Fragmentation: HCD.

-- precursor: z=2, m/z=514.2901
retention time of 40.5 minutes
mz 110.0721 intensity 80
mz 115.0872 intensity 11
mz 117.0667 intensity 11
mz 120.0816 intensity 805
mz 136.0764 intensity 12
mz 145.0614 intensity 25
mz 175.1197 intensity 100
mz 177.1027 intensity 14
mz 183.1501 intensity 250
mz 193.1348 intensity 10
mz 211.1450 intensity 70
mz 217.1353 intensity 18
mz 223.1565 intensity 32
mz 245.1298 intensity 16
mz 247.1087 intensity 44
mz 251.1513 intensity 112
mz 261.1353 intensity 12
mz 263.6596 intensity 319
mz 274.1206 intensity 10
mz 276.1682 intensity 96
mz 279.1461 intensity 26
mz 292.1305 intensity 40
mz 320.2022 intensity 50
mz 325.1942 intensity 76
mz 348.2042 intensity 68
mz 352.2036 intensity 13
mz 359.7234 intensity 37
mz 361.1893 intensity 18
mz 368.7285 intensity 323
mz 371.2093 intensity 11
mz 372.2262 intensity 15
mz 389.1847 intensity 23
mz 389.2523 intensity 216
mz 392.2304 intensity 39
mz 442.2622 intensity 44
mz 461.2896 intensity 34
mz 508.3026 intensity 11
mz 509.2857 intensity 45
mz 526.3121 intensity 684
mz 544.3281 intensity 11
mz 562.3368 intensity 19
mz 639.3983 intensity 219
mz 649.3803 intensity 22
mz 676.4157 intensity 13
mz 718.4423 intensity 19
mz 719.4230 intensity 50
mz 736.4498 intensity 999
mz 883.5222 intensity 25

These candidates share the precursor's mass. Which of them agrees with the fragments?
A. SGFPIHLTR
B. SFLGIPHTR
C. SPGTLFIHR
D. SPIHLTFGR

Answer: A
How many b and y ions match? 14 for A, 2 for B, 1 for C and 1 for D.

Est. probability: 99%
Annotated peaks: y(6) (736.45), F immonium (120.08), y(4) (526.31), y(6)^2 (368.73), y(4)^2 (263.66), internal-PI-CO (183.15), y(5) (639.40), y(3) (389.25), internal-IH (251.15), y(1) (175.12), y(2) (276.17), H immonium (110.07), internal-PI (211.15), internal-PIH (348.20), y(6)-NH3 (719.42), y(5)^2 (320.20), y(4)-NH3 (509.29), y(7)^2 (442.26), b(3) (292.13), y(6)-H2O^2 (359.72), internal-PIHL (461.29), internal-IH-CO (223.16), b(2) (145.06), y(7) (883.52), b(4) (389.18), internal-PIHLT (562.34), y(6)-H2O (718.44), internal-FP-CO (217.14), a(4) (361.19), internal-FP (245.13), y(3)-NH3 (372.23), a(2) (117.07), y(4)-H2O (508.30), b(3)-H2O (274.12)